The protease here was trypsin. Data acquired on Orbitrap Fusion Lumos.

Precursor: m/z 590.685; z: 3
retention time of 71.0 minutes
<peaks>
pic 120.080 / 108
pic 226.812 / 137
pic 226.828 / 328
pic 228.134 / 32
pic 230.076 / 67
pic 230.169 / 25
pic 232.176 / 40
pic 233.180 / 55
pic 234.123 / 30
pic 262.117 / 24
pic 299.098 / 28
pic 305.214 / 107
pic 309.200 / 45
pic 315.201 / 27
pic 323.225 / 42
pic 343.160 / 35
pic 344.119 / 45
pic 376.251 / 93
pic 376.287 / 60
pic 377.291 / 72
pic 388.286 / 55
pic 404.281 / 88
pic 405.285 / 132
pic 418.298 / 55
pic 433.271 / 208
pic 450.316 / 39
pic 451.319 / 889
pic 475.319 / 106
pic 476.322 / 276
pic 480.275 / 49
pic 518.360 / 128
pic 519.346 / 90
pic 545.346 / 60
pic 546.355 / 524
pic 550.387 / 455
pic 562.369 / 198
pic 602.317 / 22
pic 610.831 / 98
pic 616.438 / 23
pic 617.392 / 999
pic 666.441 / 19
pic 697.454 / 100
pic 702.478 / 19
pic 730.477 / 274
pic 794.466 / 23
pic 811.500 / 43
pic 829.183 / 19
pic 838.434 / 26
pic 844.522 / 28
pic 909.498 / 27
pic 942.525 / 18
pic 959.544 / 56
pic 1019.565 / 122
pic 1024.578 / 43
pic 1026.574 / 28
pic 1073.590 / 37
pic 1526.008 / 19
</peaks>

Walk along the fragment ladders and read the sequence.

Converting the precursor at m/z 590.685 (3+) to neutral mass gives 1769.033 Da.

y ions, from the C-terminus, starting at water plus a proton (19.018):
y1 451.319: +432.301 = K(+304.21)
y2 550.387: +99.068 = V
y3 697.454: +147.067 = F
y4 811.500: +114.046 = N
How far from the last y ion to MH+? 958.54 = an unassigned stretch

b-ion series, N-terminus onward, starting at 1.007 (a proton):
b1 376.251: +375.244 = A with the terminal +304.21
b2 433.271: +57.020 = G
b3 546.355: +113.084 = L/I
b4 617.392: +71.037 = A
b5 730.477: +113.085 = L/I
b6 844.522: +114.045 = N
b7 959.544: +115.022 = D
b8 1073.590: +114.046 = N
Difference between MH+ less water and the last b ion: 678.44 = an unassigned stretch

The matched peptide reads (tmtpro)-AGIALNDNFVK(tmtpro) and has a calculated mass of 1769.033 Da. The masses do not tell L from I, so that choice is not read from the ladders.

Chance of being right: 0.99
Explained peaks:
mz,ion
617.392,b4
451.319,y1
546.355,b3
550.387,y2
730.477,b5
433.271,b2
518.360,a3
120.080,immonium F
305.214,intact tag
697.454,y3
376.251,b1
230.076,int. ND
959.544,b7
344.119,int. NDN
811.500,y4
1073.590,b8
343.160,int. LND
228.134,int. LN
234.123,int. NF-CO
844.522,b6
909.498,y5-NH3
262.117,int. NF
794.466,y4-NH3
702.478,a5
942.525,b7-NH3